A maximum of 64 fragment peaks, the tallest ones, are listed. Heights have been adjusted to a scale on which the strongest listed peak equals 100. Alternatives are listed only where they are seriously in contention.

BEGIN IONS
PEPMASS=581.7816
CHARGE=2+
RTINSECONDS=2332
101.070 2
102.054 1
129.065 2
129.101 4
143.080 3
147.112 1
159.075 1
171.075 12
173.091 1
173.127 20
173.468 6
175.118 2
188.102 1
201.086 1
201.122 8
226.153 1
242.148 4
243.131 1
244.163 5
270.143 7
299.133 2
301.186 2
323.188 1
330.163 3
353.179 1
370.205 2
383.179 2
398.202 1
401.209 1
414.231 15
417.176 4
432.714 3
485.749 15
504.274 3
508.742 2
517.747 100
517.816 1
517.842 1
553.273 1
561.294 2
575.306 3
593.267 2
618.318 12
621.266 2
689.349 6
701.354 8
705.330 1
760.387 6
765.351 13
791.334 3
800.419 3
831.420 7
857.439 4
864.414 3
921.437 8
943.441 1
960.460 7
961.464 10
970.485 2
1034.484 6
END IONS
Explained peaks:
* 147.112 = y1
* 244.163 = y2
* 301.186 = y3
* 414.231 = y4
* 561.294 = y5
* 618.318 = y6
* 765.351 = y7
* 383.179 = y7++
* 864.414 = y8
* 432.714 = y8++
* 921.437 = y9
* 1034.484 = y10
* 517.747 = y10++
* 553.273 = y11++
* 129.065 = b2
* 299.133 = b4
* 398.202 = b5
* 129.101 = y1-H2O
* 226.153 = y2-H2O
* 701.354 = y7-CH4SO
* 800.419 = y8-CH4SO
* 857.439 = y9-CH4SO
* 970.485 = y10-CH4SO
* 485.749 = y10-CH4SO++
* 101.070 = a2
* 370.205 = a5
* 143.080 = internal P(ox)G-CO
* 171.075 = internal P(ox)G
* 270.143 = internal P(ox)GV
* 417.176 = internal P(ox)GVM(ox)
* 621.266 = internal P(ox)GVM(ox)GF
Putative peptide: GAP(ox)GVM(ox)GFP(ox)GPK, probability 90%
Error: -0.2 ppm

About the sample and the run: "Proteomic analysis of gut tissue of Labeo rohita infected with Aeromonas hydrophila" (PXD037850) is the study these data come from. Organism of origin: Labeo rohita. The sample: material: intestine tissue; treatment: vehicle (PBS injection); time: 48 hours post infection. Cleavage enzyme: trypsin. Mass spectrometer: Orbitrap Fusion. Fragmentation method: HCD.